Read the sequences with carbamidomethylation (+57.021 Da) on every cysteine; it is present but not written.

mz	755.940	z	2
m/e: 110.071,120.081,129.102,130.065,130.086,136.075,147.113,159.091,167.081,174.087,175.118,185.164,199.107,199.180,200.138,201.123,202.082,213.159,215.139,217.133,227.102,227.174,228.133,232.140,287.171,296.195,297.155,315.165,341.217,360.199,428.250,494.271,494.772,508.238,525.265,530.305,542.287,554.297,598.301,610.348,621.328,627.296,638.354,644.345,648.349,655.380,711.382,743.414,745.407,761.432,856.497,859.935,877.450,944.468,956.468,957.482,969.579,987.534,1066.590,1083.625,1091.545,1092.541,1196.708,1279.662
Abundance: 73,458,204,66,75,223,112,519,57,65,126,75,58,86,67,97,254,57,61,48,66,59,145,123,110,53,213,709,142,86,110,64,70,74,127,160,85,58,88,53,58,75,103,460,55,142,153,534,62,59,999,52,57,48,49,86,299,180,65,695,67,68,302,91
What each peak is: 174.087 (a2), 175.118 (y1), 185.164 (int LV-CO), 199.180 (int LL-CO), 200.138 (int LN-CO), 201.123 (int SL), 202.082 (b2), 213.159 (int LV), 227.174 (int LL), 228.133 (int LN), 232.140 (y2), 287.171 (a3), 297.155 (b3-H2O), 315.165 (b3), 341.217 (int LLN), 360.199 (y3), 428.250 (b4), 525.265 (b5-NH3), 530.305 (y5), 542.287 (b5), 638.354 (b6-NH3), 644.345 (y6), 655.380 (b6), 743.414 (y7), 856.497 (y8), 969.579 (y9), 1066.590 (y10-NH3), 1083.625 (y10), 1196.708 (y11)
Peptide call: NSLLNILVNGLQGR [0.99]
Modified residues: none
Calculated monoisotopic mass: 1509.8627 Da
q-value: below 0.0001
Order taken from the database: N1-S2, G10-L11

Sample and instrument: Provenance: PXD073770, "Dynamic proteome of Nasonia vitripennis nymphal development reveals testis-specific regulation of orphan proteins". This sample is of Nasonia vitripennis origin. Digestion of the proteins employed trypsin. What were the spectra measured on? Q Exactive HF.